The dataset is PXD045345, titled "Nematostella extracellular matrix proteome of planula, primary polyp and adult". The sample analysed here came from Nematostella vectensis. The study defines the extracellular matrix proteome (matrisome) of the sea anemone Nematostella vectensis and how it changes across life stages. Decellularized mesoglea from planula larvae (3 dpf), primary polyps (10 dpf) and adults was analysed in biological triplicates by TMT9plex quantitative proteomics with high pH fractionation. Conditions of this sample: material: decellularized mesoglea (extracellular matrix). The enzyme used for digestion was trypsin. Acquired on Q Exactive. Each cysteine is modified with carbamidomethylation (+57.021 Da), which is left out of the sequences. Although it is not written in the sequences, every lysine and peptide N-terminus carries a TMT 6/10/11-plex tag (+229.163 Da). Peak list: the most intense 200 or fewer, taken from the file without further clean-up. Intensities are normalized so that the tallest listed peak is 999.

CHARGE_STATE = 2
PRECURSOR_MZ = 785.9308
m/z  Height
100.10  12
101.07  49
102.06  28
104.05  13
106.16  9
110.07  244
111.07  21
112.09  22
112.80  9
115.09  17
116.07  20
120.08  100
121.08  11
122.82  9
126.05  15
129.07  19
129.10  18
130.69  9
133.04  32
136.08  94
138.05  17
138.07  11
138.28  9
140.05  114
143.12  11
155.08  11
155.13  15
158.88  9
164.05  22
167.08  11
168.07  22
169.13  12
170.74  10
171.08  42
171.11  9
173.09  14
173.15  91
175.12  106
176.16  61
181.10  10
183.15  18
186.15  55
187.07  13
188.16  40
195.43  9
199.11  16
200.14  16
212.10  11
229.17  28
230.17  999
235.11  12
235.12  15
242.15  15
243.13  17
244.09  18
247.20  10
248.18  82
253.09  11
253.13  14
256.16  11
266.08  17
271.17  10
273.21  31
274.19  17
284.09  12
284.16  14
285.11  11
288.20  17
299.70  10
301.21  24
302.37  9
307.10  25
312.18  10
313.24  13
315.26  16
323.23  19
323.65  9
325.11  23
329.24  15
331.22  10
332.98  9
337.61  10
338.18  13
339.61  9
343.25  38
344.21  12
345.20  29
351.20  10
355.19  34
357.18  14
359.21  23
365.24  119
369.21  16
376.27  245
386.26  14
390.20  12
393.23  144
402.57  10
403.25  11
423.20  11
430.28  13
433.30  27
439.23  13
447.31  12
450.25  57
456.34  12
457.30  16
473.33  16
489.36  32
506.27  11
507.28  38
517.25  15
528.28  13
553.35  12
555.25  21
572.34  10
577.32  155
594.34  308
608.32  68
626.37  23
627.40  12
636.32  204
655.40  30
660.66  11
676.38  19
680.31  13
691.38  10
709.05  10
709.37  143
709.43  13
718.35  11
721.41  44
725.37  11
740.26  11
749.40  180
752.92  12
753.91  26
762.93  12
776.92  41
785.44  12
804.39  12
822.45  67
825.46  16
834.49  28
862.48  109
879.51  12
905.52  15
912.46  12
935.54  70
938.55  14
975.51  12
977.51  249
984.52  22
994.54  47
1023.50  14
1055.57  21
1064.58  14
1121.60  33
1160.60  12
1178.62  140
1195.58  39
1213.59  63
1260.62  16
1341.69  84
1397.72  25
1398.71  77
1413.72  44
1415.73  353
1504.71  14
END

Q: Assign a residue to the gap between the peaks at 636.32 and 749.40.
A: For a gap of 113.08, the match is leucine or isoleucine (L/I), with residue mass 113.08.

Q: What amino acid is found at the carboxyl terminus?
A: Residue: lysine (K).

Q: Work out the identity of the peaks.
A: y1 +K (376.27); y2 +W[+31.9898] (594.34); y3 +D (709.37); y4 +I (822.45); y5 +L (935.54); y6 +E (1064.58); y7 +G (1121.60); y8 +G (1178.62); b1 +Y (393.23); b2 +G (450.25); b3 +G (507.28); b4 +E (636.32); b5 +L (749.40); b6 +I (862.48); b7 +D (977.51); b8 +W[+31.9898] (1195.58); y2-NH3 (577.32); a1 (365.24); a4 (608.32); a5 (721.41); a6 (834.49); p-H2O^2+ (776.92); GGE internal (244.09); GGEL internal (357.18); imm. E (102.06); imm. Y (136.08); whole tag (230.17)

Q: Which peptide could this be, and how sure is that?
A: YGGELIDW[+31.9898]K
Confidence: fairly confident, 90%
Also possible: nothing close